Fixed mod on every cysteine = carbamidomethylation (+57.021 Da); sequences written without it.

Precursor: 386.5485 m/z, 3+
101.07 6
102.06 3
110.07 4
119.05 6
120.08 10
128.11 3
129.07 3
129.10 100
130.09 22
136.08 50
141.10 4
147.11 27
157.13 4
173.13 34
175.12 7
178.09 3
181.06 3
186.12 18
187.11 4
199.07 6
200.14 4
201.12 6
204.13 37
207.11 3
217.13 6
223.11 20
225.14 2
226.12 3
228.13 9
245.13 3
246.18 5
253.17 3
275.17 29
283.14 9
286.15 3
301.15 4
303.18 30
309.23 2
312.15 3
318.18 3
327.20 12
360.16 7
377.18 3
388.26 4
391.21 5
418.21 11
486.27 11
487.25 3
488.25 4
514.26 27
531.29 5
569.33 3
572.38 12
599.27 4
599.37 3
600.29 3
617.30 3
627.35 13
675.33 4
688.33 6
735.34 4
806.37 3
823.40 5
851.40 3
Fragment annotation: y1 175.12, y2 303.18, y3 418.21, y4 531.29, b4 514.26, b5 627.35, y2-NH3 286.15, b2-NH3 253.17, a4 486.27, immonium Q 101.07, immonium E 102.06
ID: LRDELLDQR
Estimated probability: 99%
Modified residues: none
Share of listed intensity explained: 18%
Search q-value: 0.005
Neutral mass: 1156.624 Da
Order taken from the database: L1-E4

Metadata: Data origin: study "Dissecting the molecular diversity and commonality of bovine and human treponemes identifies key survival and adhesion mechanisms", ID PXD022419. Recorded for this sample: material: cell pellet. Peptides were produced with trypsin as the protease. The instrument was Q Exactive.